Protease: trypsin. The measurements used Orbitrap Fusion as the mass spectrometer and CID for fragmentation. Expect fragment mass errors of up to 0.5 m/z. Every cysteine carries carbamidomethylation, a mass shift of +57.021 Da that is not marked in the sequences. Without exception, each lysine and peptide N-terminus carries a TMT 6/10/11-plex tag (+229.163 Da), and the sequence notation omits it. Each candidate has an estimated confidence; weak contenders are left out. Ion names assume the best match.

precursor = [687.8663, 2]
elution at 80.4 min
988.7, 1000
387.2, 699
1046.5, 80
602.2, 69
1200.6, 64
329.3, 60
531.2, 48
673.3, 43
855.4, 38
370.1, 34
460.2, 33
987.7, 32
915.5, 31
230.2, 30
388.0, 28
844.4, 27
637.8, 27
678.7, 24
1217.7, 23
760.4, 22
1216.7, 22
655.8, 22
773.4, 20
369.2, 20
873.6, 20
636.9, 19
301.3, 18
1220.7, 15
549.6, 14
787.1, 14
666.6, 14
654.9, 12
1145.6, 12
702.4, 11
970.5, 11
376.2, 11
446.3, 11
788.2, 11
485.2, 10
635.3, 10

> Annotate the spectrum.
387.2: y3 +PDR, 773.4: y7, 844.4: y8 +A, 915.5: y9 +A, 1046.5: y10 +M, 329.3: b1 +V, 460.2: b2 +M, 531.2: b3 +A, 602.2: b4 +A, 673.3: b5 +A, 760.4: b6 +S, 988.7: b8 +ID, 1200.6: b10 +PD, 370.1: y3-17, 855.4: b7-18, 388.0: y3 isotope

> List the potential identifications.
#1 VMAAASIDPDR (99%)

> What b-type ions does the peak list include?
b1, b2, b3, b4, b5, b6, b8 and b10.

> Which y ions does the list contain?
y3, y7, y8, y9 and y10.

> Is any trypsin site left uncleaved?
Missed sites: 0.

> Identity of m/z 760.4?
mz=760.4; ion=b6; description=the first 6 residues (VMAAAS), charge 1+